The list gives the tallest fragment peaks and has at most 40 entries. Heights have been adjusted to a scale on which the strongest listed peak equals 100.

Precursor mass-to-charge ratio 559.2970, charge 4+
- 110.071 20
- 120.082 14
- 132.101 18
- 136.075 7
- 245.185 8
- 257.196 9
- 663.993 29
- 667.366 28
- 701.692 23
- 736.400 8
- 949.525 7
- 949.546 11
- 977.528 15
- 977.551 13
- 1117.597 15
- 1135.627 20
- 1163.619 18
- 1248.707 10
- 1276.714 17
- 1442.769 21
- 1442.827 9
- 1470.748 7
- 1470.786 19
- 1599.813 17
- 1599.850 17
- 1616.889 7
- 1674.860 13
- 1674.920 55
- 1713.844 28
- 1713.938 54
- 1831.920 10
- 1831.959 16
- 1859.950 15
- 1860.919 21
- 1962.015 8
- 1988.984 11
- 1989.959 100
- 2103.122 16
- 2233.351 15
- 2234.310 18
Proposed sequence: GRKRNVEHWIGHENFELI
Chance of being right: 0.99
Cleavages seen: 10 of 17
Measured neutral mass: 2233.159 Da
Order not fixed by the main ion series: G1-H8
Peaks accounted for: imm. H 110.071; imm. F 120.082; y1 132.101; y2 245.185; b16+++ 663.993; b11++ 667.366; b17+++ 701.692; a8 949.546; b8 977.528; a9 1135.627; b9 1163.619; a10 1248.707; b10 1276.714; a12 1442.769; b12 1470.786; b13 1599.813; b14 1713.844; b15 1860.919; b16 1989.959

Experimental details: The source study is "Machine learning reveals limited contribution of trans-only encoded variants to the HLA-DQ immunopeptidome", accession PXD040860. The biological material was derived from Homo sapiens. There was no protease digestion in this experiment. Which instrument? TripleTOF 5600.